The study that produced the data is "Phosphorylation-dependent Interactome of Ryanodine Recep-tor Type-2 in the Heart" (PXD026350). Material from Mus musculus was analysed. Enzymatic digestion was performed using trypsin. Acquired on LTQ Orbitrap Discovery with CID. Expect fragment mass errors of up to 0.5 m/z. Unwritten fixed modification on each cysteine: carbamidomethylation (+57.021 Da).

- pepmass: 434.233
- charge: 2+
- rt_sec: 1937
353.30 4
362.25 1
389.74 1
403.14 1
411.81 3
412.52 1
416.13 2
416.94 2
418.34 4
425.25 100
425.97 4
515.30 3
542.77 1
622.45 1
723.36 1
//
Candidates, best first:
1. SGTQFSLK, 90%
Modified residues: none
Molecular formula: C38H62N10O13
Theoretical neutral mass: 866.4498 Da
Intensity explained: 80%
Cleavages seen: 0 of 7
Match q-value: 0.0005
Measured neutral mass: 866.451 Da
Order not fixed by the main ion series: S1-K8
Peaks accounted for: 353.30 -> y6-H2O++ | 425.25 -> precursor-H2O++